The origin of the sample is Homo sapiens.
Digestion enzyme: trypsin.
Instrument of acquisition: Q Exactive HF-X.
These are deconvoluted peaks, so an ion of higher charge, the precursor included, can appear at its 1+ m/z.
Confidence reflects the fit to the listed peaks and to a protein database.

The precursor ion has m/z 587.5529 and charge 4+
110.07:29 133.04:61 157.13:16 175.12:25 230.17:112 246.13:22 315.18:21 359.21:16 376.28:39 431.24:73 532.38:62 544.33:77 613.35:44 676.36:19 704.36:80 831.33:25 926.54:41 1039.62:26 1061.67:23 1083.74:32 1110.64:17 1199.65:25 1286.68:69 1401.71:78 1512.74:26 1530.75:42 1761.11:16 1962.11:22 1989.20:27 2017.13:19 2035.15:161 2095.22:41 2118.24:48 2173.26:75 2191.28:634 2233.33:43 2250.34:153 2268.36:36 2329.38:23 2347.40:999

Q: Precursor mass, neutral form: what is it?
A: Subtract 1.00728 from the m/z and multiply the result by 4: 2346.182 Da.

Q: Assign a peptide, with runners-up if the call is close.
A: {"[TMT6plex]-NSLC[Carbamidomethyl]IEN[Deamidated]SC[Carbamidomethyl]IAAHDK[TMT6plex]R": 0.99}

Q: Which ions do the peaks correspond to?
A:
175.12,y1
532.38,y2
926.54,y6
1039.62,y7
1199.65,y8
1286.68,y9
1401.71,y10
1530.75,y11
431.24,b2
544.33,b3
704.36,b4
1512.74,y11-H2O
676.36,a4
110.07,H immonium
133.04,C(cam) immonium
230.17,intact tag

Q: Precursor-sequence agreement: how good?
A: Theoretical m/z = 587.5529, thus error = 0.0 ppm.

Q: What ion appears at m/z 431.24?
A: Ion b2 is the peak at m/z 431.24: the first 2 residues (NS), charge 1+.

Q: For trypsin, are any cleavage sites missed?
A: Cleavage was missed after K15, for a total of 1.